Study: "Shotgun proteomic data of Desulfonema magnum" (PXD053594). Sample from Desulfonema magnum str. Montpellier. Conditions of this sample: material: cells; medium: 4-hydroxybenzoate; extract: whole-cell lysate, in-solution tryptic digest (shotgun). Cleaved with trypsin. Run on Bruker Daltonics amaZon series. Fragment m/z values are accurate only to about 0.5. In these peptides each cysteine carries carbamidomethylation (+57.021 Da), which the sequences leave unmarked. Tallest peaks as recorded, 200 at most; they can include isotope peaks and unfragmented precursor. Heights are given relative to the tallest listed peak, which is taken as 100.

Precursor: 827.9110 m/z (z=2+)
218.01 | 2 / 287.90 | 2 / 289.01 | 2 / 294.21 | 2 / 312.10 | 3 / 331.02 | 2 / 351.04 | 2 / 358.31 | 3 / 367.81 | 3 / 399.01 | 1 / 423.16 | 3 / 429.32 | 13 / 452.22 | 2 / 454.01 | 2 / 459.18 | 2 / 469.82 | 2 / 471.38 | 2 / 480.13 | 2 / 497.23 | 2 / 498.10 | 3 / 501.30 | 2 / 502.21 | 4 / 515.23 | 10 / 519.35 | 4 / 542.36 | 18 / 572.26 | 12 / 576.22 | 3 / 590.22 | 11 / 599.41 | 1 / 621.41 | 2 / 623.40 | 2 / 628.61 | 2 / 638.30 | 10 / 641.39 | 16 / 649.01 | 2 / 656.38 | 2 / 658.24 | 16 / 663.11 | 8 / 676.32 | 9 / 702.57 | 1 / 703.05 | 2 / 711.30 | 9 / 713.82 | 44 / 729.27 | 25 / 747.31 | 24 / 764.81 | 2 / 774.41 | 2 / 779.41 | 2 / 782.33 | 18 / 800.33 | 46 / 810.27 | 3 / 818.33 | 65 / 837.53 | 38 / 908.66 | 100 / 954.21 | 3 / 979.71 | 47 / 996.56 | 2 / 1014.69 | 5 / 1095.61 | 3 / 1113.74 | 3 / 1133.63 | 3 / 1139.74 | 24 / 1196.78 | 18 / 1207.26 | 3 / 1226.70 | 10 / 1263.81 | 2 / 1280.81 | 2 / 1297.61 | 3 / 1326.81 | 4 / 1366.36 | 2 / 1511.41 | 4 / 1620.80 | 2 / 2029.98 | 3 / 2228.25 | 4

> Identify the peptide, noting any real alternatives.
EVTEGCAAPVVIAGGPK 0.99

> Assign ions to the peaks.
  358.31 y4
  429.32 y5
  542.36 y6
  641.39 y7
  837.53 y9
  908.66 y10
  979.71 y11
  1139.74 y12
  1196.78 y13
  713.82 y15 2+
  676.32 b6
  747.31 b7
  818.33 b8
  1014.69 b10
  1113.74 b11
  1226.70 b12
  1297.61 b13
  312.10 b3-H2O
  658.24 b6-H2O
  729.27 b7-H2O
  800.33 b8-H2O
  996.56 b10-H2O
  1095.61 b11-H2O
  1326.81 a14

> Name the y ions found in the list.
y4, y5, y6, y7, y9, y10, y11, y12, y13 and y15.

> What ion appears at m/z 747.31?
The peak at m/z 747.31 is b7: the first 7 residues (EVTEGCA), charge 1+.